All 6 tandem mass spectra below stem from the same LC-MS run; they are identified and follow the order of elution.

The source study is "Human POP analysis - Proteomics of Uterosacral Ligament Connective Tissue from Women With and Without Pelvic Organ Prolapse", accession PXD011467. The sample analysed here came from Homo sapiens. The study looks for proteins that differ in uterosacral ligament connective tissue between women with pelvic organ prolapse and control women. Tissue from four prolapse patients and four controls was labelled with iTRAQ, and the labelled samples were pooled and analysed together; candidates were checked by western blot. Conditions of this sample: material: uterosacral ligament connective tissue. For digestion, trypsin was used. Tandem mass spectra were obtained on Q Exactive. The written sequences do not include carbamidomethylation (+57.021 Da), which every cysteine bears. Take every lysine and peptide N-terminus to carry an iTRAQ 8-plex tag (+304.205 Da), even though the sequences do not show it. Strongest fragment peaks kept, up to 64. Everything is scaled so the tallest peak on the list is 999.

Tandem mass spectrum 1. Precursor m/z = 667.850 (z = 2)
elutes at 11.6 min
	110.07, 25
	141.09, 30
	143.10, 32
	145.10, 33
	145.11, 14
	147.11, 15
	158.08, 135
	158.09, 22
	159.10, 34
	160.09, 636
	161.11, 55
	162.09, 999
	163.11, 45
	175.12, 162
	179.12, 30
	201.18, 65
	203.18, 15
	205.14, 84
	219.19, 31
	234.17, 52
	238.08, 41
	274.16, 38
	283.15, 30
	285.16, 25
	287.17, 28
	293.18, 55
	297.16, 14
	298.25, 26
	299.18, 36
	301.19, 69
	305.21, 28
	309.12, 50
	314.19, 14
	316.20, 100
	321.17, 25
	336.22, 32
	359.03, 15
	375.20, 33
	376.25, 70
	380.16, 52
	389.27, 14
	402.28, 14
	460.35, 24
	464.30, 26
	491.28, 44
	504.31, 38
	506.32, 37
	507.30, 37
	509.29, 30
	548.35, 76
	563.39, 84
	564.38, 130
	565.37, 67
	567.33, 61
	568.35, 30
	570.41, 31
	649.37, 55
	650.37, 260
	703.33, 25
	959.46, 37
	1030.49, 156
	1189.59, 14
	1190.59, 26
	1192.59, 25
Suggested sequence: AQQQAEAER
Match probability: 90%
Alternatives: none in contention
Matched intensity: 8%; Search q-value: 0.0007
Interpreted peaks:
	110.07, 25 = ?
	141.09, 30 = ?
	143.10, 32 = ?
	145.10, 33 = ?
	145.11, 14 = ?
	147.11, 15 = ?
	158.08, 135 = ?
	158.09, 22 = y1-NH3
	159.10, 34 = ?
	160.09, 636 = ?
	161.11, 55 = ?
	162.09, 999 = ?
	163.11, 45 = ?
	175.12, 162 = y1
	179.12, 30 = ?
	201.18, 65 = ?
	203.18, 15 = ?
	205.14, 84 = ?
	219.19, 31 = ?
	234.17, 52 = ?
	238.08, 41 = ?
	274.16, 38 = ?
	283.15, 30 = ?
	285.16, 25 = ?
	287.17, 28 = ?
	293.18, 55 = ?
	297.16, 14 = ?
	298.25, 26 = ?
	299.18, 36 = ?
	301.19, 69 = ?
	305.21, 28 = ?
	309.12, 50 = ?
	314.19, 14 = ?
	316.20, 100 = ?
	321.17, 25 = ?
	336.22, 32 = ?
	359.03, 15 = ?
	375.20, 33 = y3
	376.25, 70 = b1
	380.16, 52 = ?
	389.27, 14 = ?
	402.28, 14 = ?
	460.35, 24 = ?
	464.30, 26 = ?
	491.28, 44 = ?
	504.31, 38 = b2
	506.32, 37 = ?
	507.30, 37 = ?
	509.29, 30 = ?
	548.35, 76 = ?
	563.39, 84 = ?
	564.38, 130 = ?
	565.37, 67 = ?
	567.33, 61 = ?
	568.35, 30 = ?
	570.41, 31 = ?
	649.37, 55 = ?
	650.37, 260 = ?
	703.33, 25 = y6
	959.46, 37 = y8
	1030.49, 156 = ?
	1189.59, 14 = ?
	1190.59, 26 = ?
	1192.59, 25 = ?

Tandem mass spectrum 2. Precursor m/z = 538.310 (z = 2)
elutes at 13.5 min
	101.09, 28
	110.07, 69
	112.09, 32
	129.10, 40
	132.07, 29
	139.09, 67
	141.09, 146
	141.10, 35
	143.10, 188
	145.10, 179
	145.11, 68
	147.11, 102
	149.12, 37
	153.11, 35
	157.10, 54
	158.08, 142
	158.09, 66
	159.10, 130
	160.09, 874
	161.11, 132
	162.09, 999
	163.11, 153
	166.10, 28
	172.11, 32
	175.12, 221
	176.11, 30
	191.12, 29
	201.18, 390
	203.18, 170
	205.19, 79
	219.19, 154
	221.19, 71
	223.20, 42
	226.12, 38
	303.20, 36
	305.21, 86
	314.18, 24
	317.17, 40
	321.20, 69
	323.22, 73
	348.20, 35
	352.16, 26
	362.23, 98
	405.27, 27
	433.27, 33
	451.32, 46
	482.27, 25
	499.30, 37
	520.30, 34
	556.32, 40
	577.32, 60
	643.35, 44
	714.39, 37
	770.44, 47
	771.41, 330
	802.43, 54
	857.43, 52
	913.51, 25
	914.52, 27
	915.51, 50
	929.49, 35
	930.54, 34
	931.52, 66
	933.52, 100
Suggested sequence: GASGPAGVR
Match probability: 90%
Alternatives: none in contention
Matched intensity: 14%; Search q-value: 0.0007
Interpreted peaks:
	101.09, 28 = ?
	110.07, 69 = ?
	112.09, 32 = R-NH3 immonium
	129.10, 40 = ?
	132.07, 29 = ?
	139.09, 67 = ?
	141.09, 146 = ?
	141.10, 35 = ?
	143.10, 188 = ?
	145.10, 179 = ?
	145.11, 68 = ?
	147.11, 102 = ?
	149.12, 37 = ?
	153.11, 35 = ?
	157.10, 54 = ?
	158.08, 142 = ?
	158.09, 66 = y1-NH3
	159.10, 130 = ?
	160.09, 874 = ?
	161.11, 132 = ?
	162.09, 999 = ?
	163.11, 153 = ?
	166.10, 28 = ?
	172.11, 32 = ?
	175.12, 221 = y1
	176.11, 30 = ?
	191.12, 29 = ?
	201.18, 390 = ?
	203.18, 170 = ?
	205.19, 79 = ?
	219.19, 154 = ?
	221.19, 71 = ?
	223.20, 42 = ?
	226.12, 38 = ?
	303.20, 36 = ?
	305.21, 86 = whole tag
	314.18, 24 = y3-NH3
	317.17, 40 = ?
	321.20, 69 = ?
	323.22, 73 = ?
	348.20, 35 = ?
	352.16, 26 = ?
	362.23, 98 = b1
	405.27, 27 = a2
	433.27, 33 = b2
	451.32, 46 = ?
	482.27, 25 = y5-NH3
	499.30, 37 = y5
	520.30, 34 = b3
	556.32, 40 = y6
	577.32, 60 = b4
	643.35, 44 = y7
	714.39, 37 = y8
	770.44, 47 = ?
	771.41, 330 = ?
	802.43, 54 = b7
	857.43, 52 = ?
	913.51, 25 = ?
	914.52, 27 = ?
	915.51, 50 = ?
	929.49, 35 = ?
	930.54, 34 = ?
	931.52, 66 = ?
	933.52, 100 = ?

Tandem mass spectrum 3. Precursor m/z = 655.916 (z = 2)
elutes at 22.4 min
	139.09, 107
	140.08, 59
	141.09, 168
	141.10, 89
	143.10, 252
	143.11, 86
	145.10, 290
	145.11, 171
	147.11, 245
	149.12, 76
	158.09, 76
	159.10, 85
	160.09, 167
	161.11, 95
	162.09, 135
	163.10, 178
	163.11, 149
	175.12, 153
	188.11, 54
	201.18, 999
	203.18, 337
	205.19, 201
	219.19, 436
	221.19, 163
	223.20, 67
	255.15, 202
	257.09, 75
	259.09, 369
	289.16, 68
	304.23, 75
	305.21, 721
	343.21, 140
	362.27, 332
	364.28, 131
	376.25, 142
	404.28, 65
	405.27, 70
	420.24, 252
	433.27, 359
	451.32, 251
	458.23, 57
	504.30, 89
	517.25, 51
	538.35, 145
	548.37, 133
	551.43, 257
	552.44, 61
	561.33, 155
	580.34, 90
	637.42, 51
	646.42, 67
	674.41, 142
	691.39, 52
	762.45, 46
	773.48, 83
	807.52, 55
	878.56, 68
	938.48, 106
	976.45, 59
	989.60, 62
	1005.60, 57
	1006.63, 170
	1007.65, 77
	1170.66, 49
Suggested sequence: QAGLVSK
Match probability: 90%
Alternatives: none in contention
Matched intensity: 22%; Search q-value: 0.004
Interpreted peaks:
	139.09, 107 = ?
	140.08, 59 = ?
	141.09, 168 = ?
	141.10, 89 = ?
	143.10, 252 = ?
	143.11, 86 = ?
	145.10, 290 = ?
	145.11, 171 = ?
	147.11, 245 = ?
	149.12, 76 = ?
	158.09, 76 = ?
	159.10, 85 = ?
	160.09, 167 = ?
	161.11, 95 = ?
	162.09, 135 = ?
	163.10, 178 = ?
	163.11, 149 = ?
	175.12, 153 = ?
	188.11, 54 = ?
	201.18, 999 = ?
	203.18, 337 = ?
	205.19, 201 = ?
	219.19, 436 = ?
	221.19, 163 = ?
	223.20, 67 = ?
	255.15, 202 = ?
	257.09, 75 = ?
	259.09, 369 = ?
	289.16, 68 = ?
	304.23, 75 = ?
	305.21, 721 = whole tag
	343.21, 140 = ?
	362.27, 332 = ?
	364.28, 131 = ?
	376.25, 142 = ?
	404.28, 65 = ?
	405.27, 70 = a1
	420.24, 252 = ?
	433.27, 359 = b1
	451.32, 251 = y1
	458.23, 57 = ?
	504.30, 89 = b2
	517.25, 51 = ?
	538.35, 145 = y2
	548.37, 133 = ?
	551.43, 257 = ?
	552.44, 61 = ?
	561.33, 155 = b3
	580.34, 90 = ?
	637.42, 51 = y3
	646.42, 67 = a4
	674.41, 142 = b4
	691.39, 52 = ?
	762.45, 46 = ?
	773.48, 83 = b5
	807.52, 55 = y5
	878.56, 68 = y6
	938.48, 106 = ?
	976.45, 59 = ?
	989.60, 62 = ?
	1005.60, 57 = ?
	1006.63, 170 = ?
	1007.65, 77 = ?
	1170.66, 49 = ?

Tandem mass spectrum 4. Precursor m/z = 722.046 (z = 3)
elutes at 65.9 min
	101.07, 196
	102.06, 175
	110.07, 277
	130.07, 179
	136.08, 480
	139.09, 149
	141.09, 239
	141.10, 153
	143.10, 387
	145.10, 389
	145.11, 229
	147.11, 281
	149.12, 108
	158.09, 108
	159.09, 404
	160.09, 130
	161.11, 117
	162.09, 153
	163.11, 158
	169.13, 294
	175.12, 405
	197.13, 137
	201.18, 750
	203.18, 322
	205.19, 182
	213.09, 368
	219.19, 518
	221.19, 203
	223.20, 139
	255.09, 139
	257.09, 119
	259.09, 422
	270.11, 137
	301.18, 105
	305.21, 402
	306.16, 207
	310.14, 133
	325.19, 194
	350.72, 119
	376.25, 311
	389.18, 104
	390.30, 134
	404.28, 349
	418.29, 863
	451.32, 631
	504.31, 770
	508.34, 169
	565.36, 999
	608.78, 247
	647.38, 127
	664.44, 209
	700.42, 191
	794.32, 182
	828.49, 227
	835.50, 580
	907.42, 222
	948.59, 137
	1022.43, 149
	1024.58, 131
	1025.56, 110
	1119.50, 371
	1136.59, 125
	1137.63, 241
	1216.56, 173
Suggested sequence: LFVGNLPPDITEEEMR
Match probability: 99%
Alternatives: none in contention
Matched intensity: 32%; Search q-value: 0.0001
Interpreted peaks:
	101.07, 196 = ?
	102.06, 175 = E immonium
	110.07, 277 = ?
	130.07, 179 = ?
	136.08, 480 = ?
	139.09, 149 = ?
	141.09, 239 = ?
	141.10, 153 = ?
	143.10, 387 = ?
	145.10, 389 = ?
	145.11, 229 = ?
	147.11, 281 = ?
	149.12, 108 = ?
	158.09, 108 = y1-NH3
	159.09, 404 = ?
	160.09, 130 = ?
	161.11, 117 = ?
	162.09, 153 = ?
	163.11, 158 = ?
	169.13, 294 = ?
	175.12, 405 = y1
	197.13, 137 = ?
	201.18, 750 = ?
	203.18, 322 = ?
	205.19, 182 = ?
	213.09, 368 = ?
	219.19, 518 = ?
	221.19, 203 = ?
	223.20, 139 = ?
	255.09, 139 = ?
	257.09, 119 = ?
	259.09, 422 = ?
	270.11, 137 = ?
	301.18, 105 = ?
	305.21, 402 = ?
	306.16, 207 = y2
	310.14, 133 = PPD internal
	325.19, 194 = NLP internal
	350.72, 119 = ?
	376.25, 311 = ?
	389.18, 104 = ?
	390.30, 134 = a1
	404.28, 349 = ?
	418.29, 863 = b1
	451.32, 631 = ?
	504.31, 770 = ?
	508.34, 169 = ?
	565.36, 999 = b2
	608.78, 247 = y10^2
	647.38, 127 = ?
	664.44, 209 = b3
	700.42, 191 = ?
	794.32, 182 = y6
	828.49, 227 = ?
	835.50, 580 = b5
	907.42, 222 = y7
	948.59, 137 = b6
	1022.43, 149 = y8
	1024.58, 131 = ?
	1025.56, 110 = ?
	1119.50, 371 = y9
	1136.59, 125 = ?
	1137.63, 241 = ?
	1216.56, 173 = y10

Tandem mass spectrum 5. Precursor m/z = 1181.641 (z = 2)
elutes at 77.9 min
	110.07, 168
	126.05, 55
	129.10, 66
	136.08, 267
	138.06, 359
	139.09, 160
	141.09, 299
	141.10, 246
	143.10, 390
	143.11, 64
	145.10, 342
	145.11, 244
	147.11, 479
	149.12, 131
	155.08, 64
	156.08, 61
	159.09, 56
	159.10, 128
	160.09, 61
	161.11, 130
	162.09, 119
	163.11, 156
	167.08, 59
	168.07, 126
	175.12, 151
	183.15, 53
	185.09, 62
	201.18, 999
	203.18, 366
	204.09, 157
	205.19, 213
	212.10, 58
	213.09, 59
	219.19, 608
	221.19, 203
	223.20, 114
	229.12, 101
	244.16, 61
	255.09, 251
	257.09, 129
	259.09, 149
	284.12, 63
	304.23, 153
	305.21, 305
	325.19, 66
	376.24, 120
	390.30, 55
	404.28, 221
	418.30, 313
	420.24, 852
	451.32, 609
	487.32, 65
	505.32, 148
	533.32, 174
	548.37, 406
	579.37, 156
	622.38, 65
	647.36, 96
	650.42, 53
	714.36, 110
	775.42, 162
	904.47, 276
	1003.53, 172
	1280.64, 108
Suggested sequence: DINQEVYNFLATAGAK
Match probability: 99%
Alternatives: none in contention
Matched intensity: 27%; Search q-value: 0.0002
Interpreted peaks:
	110.07, 168 = ?
	126.05, 55 = ?
	129.10, 66 = ?
	136.08, 267 = Y immonium
	138.06, 359 = ?
	139.09, 160 = ?
	141.09, 299 = ?
	141.10, 246 = ?
	143.10, 390 = ?
	143.11, 64 = ?
	145.10, 342 = ?
	145.11, 244 = ?
	147.11, 479 = ?
	149.12, 131 = ?
	155.08, 64 = ?
	156.08, 61 = ?
	159.09, 56 = ?
	159.10, 128 = ?
	160.09, 61 = ?
	161.11, 130 = ?
	162.09, 119 = ?
	163.11, 156 = ?
	167.08, 59 = ?
	168.07, 126 = ?
	175.12, 151 = ?
	183.15, 53 = ?
	185.09, 62 = ?
	201.18, 999 = ?
	203.18, 366 = ?
	204.09, 157 = ?
	205.19, 213 = ?
	212.10, 58 = ?
	213.09, 59 = ?
	219.19, 608 = ?
	221.19, 203 = ?
	223.20, 114 = ?
	229.12, 101 = ?
	244.16, 61 = ?
	255.09, 251 = ?
	257.09, 129 = ?
	259.09, 149 = ?
	284.12, 63 = ?
	304.23, 153 = ?
	305.21, 305 = whole tag
	325.19, 66 = ?
	376.24, 120 = ?
	390.30, 55 = ?
	404.28, 221 = ?
	418.30, 313 = ?
	420.24, 852 = b1
	451.32, 609 = y1
	487.32, 65 = ?
	505.32, 148 = a2
	533.32, 174 = b2
	548.37, 406 = ?
	579.37, 156 = y3
	622.38, 65 = ?
	647.36, 96 = b3
	650.42, 53 = y4
	714.36, 110 = ?
	775.42, 162 = b4
	904.47, 276 = b5
	1003.53, 172 = b6
	1280.64, 108 = b8

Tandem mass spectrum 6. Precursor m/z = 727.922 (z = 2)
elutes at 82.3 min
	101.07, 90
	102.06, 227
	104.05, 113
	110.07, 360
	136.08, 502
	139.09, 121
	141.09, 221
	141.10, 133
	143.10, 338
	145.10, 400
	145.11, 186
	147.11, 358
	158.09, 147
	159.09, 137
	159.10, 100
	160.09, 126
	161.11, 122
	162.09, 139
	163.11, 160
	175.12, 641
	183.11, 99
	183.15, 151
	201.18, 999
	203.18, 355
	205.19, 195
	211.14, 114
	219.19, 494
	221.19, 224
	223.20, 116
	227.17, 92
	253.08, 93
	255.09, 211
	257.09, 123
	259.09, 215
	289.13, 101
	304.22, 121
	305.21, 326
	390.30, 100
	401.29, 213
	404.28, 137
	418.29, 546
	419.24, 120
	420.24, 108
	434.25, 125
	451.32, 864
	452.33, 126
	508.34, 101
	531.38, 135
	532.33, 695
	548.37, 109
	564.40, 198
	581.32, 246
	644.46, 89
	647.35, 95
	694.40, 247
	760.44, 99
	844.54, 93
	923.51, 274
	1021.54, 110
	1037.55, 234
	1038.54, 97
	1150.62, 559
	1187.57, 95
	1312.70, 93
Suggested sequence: LNYLDILMR
Match probability: 99%
Alternatives: none in contention
Matched intensity: 25%; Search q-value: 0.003
Interpreted peaks:
	101.07, 90 = ?
	102.06, 227 = ?
	104.05, 113 = M immonium
	110.07, 360 = ?
	136.08, 502 = Y immonium
	139.09, 121 = ?
	141.09, 221 = ?
	141.10, 133 = ?
	143.10, 338 = ?
	145.10, 400 = ?
	145.11, 186 = ?
	147.11, 358 = ?
	158.09, 147 = y1-NH3
	159.09, 137 = ?
	159.10, 100 = ?
	160.09, 126 = ?
	161.11, 122 = ?
	162.09, 139 = ?
	163.11, 160 = ?
	175.12, 641 = y1
	183.11, 99 = ?
	183.15, 151 = ?
	201.18, 999 = ?
	203.18, 355 = ?
	205.19, 195 = ?
	211.14, 114 = ?
	219.19, 494 = ?
	221.19, 224 = ?
	223.20, 116 = ?
	227.17, 92 = ?
	253.08, 93 = ?
	255.09, 211 = ?
	257.09, 123 = ?
	259.09, 215 = ?
	289.13, 101 = y2-NH3
	304.22, 121 = ?
	305.21, 326 = ?
	390.30, 100 = a1
	401.29, 213 = ?
	404.28, 137 = ?
	418.29, 546 = b1
	419.24, 120 = y3
	420.24, 108 = ?
	434.25, 125 = ?
	451.32, 864 = ?
	452.33, 126 = ?
	508.34, 101 = ?
	531.38, 135 = ?
	532.33, 695 = y4
	548.37, 109 = ?
	564.40, 198 = ?
	581.32, 246 = ?
	644.46, 89 = ?
	647.35, 95 = y5
	694.40, 247 = ?
	760.44, 99 = y6
	844.54, 93 = ?
	923.51, 274 = b5
	1021.54, 110 = ?
	1037.55, 234 = y8
	1038.54, 97 = ?
	1150.62, 559 = ?
	1187.57, 95 = ?
	1312.70, 93 = ?